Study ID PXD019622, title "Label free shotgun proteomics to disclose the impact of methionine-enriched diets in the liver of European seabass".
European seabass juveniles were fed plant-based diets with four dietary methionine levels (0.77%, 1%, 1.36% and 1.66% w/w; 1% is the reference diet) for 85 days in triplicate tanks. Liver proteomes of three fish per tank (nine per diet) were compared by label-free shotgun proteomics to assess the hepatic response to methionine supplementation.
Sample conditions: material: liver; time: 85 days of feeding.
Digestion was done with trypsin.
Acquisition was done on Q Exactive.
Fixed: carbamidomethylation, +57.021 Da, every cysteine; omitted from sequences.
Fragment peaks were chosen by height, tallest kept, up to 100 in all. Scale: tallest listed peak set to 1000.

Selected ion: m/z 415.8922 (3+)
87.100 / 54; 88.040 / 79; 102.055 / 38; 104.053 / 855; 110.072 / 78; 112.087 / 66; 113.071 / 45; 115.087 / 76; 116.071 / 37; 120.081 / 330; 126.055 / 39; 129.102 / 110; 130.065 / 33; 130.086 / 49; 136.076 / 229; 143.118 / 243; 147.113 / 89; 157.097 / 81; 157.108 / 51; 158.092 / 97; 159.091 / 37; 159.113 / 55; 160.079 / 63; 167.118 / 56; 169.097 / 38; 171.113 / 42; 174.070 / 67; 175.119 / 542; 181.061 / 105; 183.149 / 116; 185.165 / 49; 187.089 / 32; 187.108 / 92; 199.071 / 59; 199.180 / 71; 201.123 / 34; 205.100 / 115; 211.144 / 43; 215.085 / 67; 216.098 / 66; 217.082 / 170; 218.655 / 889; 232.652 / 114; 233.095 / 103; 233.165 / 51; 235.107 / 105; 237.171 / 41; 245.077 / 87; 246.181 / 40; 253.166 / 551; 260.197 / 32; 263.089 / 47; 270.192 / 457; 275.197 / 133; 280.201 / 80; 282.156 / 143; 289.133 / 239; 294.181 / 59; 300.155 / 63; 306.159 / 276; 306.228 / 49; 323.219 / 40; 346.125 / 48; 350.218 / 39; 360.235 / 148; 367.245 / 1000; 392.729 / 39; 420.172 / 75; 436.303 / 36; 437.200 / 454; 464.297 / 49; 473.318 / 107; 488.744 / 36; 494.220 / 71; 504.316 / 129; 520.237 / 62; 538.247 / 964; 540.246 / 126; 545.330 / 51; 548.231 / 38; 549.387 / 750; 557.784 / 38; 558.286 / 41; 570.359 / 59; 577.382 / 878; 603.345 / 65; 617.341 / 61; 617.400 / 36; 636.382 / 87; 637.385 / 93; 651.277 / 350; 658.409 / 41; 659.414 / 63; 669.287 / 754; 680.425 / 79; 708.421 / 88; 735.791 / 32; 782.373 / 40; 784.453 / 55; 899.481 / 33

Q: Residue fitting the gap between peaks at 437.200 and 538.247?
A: The residue matching the gap of 101.047 is threonine (T), residue mass 101.048.

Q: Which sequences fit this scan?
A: LRPPIMTMMR (0.99)

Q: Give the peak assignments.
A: 175.119 y1, 306.159 y2, 437.200 y3, 538.247 y4, 669.287 y5, 782.373 y6, 488.744 y8²⁺, 270.192 b2, 367.245 b3, 464.297 b4, 232.652 b4²⁺, 577.382 b5, 708.421 b6, 157.108 y1-H2O, 158.092 y1-NH3, 289.133 y2-NH3, 420.172 y3-NH3, 520.237 y4-H2O, 651.277 y5-H2O, 557.784 y9-H2O²⁺, 253.166 b2-NH3, 350.218 b3-NH3, 436.303 a4, 549.387 a5, 680.425 a6, 183.149 internal PI-CO, 205.100 internal MT-CO, 211.144 internal PI, 215.085 internal MT-H2O, 233.095 internal MT, 263.089 internal MM, 104.053 imm(M), 112.087 imm(R-NH3), 558.286 y9-H2O²⁺+i

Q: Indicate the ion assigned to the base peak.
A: It is b3 at m/z 367.245: the first 3 residues (LRP), charge 1+.

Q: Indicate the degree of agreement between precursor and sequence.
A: Error in ppm: -0.6 (calculated m/z 415.8925).